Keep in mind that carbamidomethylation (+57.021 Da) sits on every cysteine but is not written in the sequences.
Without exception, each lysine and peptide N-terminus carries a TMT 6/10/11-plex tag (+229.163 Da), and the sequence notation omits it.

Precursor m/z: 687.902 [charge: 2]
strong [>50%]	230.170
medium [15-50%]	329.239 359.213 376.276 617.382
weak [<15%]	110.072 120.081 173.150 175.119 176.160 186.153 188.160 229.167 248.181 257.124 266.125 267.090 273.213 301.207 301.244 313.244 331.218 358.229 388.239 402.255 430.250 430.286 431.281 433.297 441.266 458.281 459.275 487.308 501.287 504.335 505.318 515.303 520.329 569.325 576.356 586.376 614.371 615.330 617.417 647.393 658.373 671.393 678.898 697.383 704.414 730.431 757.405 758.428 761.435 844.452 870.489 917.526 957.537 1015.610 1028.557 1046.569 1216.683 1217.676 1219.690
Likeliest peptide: VEGVGSPSGK (0.99)
Modifications: only the fixed ones | Molecular formula: C54[13C]8H105N13[15N]2O19 | Monoisotopic mass: 1373.7920 Da | Bonds covered: 9 of 9 | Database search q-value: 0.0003 | Taxon: Emiliania huxleyi
Peak labels: 230.17 is intact tag; 301.24 is a1; 329.24 is b1; 376.28 is y1; 430.29 is a2; 433.30 is y2; 458.28 is b2; 487.31 is a3; 515.30 is b3; 520.33 is y3; 586.38 is a4; 614.37 is b4; 617.38 is y4; 671.39 is b5; 678.90 is prec-H2O 2+; 704.41 is y5; 730.43 is a6; 758.43 is b6; 761.44 is y6; 917.53 is y8; 1028.56 is y9-H2O; 1046.57 is y9

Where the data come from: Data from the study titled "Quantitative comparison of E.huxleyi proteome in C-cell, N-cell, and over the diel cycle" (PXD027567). The sample comes from Emiliania huxleyi. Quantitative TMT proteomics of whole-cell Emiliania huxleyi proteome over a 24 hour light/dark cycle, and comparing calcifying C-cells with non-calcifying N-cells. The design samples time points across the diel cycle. Proteolysis was carried out with trypsin. Instrument and fragmentation method: Q Exactive HF, HCD.